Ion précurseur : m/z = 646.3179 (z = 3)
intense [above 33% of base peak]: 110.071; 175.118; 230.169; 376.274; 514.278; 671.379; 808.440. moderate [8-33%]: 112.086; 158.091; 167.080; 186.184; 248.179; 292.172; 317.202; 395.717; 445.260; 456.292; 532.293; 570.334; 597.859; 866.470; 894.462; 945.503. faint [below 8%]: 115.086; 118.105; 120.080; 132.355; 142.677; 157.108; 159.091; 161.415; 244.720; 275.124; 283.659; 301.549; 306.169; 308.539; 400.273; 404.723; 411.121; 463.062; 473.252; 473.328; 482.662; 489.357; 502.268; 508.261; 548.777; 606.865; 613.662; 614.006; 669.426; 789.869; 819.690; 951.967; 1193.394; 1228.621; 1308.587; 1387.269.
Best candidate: [TMT6plex]-SQS[Phospho]PPWHHTNPLAR
Certainty: almost certain
Elemental formula: C80[13C]4H127N25[15N]O25P | Theoretical neutral mass: 1935.9308 Da | Matched intensity: 62% | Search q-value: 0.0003 | Source protein: Uncharacterized protein (CHLRE_01g029350v5, A0A2K3E6N2) | Location: 875-888 | Taxon: Chlamydomonas reinhardtii | Order not shown by the fragments: S3-P4, P5-W6, P11-A13
Marked peaks: imm. H = 110.071 | imm. R-NH3 = 112.086 | y1-H2O = 157.108 | y1-NH3 = 158.091 | imm. W = 159.091 | y1 = 175.118 | intact tag = 230.169 | int HH = 275.124 | b1 = 317.202 | y7-H2O++ = 395.717 | y7++ = 404.723 | b2 = 445.260 | y4 = 456.292 | y8++ = 473.252 | b3-H3PO4 = 514.278 | y5 = 570.334 | prec-H3PO4+++ = 613.662 | y6 = 671.379 | y7 = 808.440 | b6-H3PO4 = 894.462 | y8 = 945.503 | y10 = 1228.621

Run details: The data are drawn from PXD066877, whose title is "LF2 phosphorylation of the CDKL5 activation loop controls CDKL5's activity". The sample is from Chlamydomonas reinhardtii. enzyme=trypsin. The spectra were recorded with HCD fragmentation.